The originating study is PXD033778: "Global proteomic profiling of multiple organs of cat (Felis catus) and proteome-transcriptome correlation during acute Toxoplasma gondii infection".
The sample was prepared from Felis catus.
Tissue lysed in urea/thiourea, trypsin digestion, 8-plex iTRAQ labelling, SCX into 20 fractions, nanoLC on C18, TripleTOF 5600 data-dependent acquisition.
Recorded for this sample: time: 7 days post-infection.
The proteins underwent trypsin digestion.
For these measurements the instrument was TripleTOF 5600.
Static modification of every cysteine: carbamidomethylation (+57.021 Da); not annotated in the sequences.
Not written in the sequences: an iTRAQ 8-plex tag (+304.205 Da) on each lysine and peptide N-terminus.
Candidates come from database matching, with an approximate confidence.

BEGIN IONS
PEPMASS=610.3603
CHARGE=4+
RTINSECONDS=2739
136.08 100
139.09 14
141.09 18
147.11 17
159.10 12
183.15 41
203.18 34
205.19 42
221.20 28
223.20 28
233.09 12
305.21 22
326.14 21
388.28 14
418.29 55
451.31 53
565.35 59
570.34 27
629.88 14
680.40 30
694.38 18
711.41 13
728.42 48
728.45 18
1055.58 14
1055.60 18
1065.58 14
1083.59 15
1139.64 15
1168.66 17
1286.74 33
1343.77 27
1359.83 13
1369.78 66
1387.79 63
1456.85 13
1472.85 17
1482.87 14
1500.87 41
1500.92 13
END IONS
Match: LLERPPEFTLPLYNK 0.99
PTMs: only the fixed ones; Bonds covered: 8 of 14; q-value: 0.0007; From protein: Titin (TTN, A0ABI8A553); Species: Felis catus; Precursor neutral mass: 2437.412 Da
Fragment matches:
ion	m/z
imm Y	136.08
cleaved tag	305.21
b1	418.29
y1	451.31
y2	565.35
b7^2	570.34
y3-NH3	711.41
y3	728.42
b8	1286.74
b9-H2O	1369.78
b9	1387.79
b10-H2O	1482.87
b10	1500.87